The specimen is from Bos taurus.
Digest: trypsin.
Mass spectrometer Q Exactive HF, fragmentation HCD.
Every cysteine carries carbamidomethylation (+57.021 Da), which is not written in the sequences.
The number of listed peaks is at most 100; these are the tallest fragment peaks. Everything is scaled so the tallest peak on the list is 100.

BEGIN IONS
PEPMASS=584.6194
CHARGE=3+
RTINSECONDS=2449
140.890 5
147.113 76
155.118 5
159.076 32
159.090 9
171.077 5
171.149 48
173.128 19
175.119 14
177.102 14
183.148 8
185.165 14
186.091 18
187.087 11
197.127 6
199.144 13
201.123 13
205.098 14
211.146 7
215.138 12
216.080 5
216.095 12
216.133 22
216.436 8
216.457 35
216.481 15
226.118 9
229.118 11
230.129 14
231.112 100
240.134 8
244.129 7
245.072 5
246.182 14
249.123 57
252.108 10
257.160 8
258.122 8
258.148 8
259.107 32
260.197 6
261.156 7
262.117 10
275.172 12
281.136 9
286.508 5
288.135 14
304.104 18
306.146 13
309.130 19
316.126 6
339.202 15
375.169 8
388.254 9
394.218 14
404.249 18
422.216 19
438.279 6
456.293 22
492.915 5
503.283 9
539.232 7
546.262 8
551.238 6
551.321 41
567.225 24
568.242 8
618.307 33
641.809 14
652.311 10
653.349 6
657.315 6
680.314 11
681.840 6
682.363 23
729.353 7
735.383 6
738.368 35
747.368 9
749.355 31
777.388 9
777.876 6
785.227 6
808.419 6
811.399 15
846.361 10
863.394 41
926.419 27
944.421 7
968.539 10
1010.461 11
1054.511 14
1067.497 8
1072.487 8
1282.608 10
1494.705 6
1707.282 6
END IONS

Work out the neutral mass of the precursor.
It comes to 1750.836 Da, via (m/z − 1.00728) × 3.

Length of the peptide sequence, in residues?
The peptide is 16 residues long.

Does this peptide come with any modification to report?
No reportable modification.

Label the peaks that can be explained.
y1: 147.113
a2: 249.123
y5: 551.321
y14++: 738.368
b2-H2O: 259.107
y8: 926.419
b6-H2O: 567.225
y6: 682.363
internal-GGGH: 309.130
y4: 404.249
y7: 811.399
y9: 1054.511
y2: 246.182
a3: 306.146
b7-H2O: 680.314
internal-GGH: 252.108
internal-FGG: 262.117
y14-H2O++: 729.353
b3-H2O: 316.126
b8-H2O: 808.419

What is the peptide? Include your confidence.
EFGGGHIKDEMFGTVK (secure, 99%)
Probable second peptide in the scan: TGFNMDDLQK (2+, m/z 584.77): b2 159.076, y2 275.172, y3 388.254, y4 503.283, y5 618.307, y7 863.394, y8 1010.461